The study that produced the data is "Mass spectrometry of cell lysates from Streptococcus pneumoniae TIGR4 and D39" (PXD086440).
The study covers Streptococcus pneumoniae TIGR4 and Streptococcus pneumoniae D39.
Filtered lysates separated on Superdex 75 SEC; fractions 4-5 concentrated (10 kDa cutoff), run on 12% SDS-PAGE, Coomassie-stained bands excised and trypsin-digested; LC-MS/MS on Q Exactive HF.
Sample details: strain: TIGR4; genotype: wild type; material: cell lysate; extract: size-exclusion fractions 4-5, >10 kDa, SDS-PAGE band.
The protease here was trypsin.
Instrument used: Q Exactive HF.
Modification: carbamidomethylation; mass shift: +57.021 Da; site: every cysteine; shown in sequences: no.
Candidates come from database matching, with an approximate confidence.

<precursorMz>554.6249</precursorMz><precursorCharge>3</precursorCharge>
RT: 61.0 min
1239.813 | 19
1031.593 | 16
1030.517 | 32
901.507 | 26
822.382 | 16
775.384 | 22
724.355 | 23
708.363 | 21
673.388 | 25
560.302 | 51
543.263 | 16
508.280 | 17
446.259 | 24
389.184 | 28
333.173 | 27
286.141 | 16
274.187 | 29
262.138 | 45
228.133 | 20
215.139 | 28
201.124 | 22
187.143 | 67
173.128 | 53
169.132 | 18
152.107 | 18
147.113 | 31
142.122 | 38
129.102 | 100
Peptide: LTSDSKEDLINLADK 99%
Modified residues: none; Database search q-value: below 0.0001; Species: Streptococcus pneumoniae; Neutral mass: 1660.853 Da; Residues the ladder does not order: L1-T2, S3-E7, D8-L9
Fragment assignments:
147.113,y1
262.138,y2
333.173,y3
446.259,y4
560.302,y5
673.388,y6
901.507,y8
724.355,y13^2
215.139,b2
129.102,y1-18
543.263,b10-17^2
187.143,a2
228.133,int. IN